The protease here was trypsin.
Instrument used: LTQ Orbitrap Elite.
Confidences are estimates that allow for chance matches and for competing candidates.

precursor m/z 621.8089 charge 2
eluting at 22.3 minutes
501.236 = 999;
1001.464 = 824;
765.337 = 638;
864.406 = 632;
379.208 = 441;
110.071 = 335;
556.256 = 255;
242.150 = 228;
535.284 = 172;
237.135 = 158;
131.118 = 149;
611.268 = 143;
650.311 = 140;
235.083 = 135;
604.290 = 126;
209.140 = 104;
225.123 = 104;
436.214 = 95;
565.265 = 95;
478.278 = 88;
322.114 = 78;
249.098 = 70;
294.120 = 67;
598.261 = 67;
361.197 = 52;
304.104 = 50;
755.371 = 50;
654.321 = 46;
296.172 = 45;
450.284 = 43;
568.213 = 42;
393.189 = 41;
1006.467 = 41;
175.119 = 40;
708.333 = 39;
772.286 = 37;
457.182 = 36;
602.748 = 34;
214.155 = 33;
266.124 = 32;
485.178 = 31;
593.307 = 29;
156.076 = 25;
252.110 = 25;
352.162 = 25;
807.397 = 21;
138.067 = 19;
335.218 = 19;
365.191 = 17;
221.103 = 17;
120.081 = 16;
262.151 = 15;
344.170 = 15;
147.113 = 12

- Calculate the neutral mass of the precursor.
  Subtract 1.00728 from the m/z and multiply the result by 2: 1241.603 Da.

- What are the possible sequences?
  IQHVDDVSSSR
Probability: 99%

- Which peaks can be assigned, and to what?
  immonium H at 110.071, y1 at 175.119, int(HV-CO) at 209.140, a2 at 214.155, b2-NH3 at 225.123, int(HV) at 237.135, b2 at 242.150, y2 at 262.151, int(QH) at 266.124, int(HVD) at 352.162, b3-H2O at 361.197, int(QHV) at 365.191, b3 at 379.208, y4 at 436.214, a4 at 450.284, b4 at 478.278, y9++ at 501.236, y5 at 535.284, y10-H2O++ at 556.256, y10++ at 565.265, b5 at 593.307, y6 at 650.311, b6 at 708.333, y7 at 765.337, b7 at 807.397, y8 at 864.406, y9 at 1001.464

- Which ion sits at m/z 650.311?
  Peak m/z 650.311 -> y6: the last 6 residues (DVSSSR), charge 1+.

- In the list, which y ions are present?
  y1, y2, y4, y5, y6, y7, y8, y9 and y10.

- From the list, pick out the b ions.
  b2, b3, b4, b5, b6 and b7.

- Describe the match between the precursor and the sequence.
  Theoretical m/z 621.8073; mass error +2.6 ppm.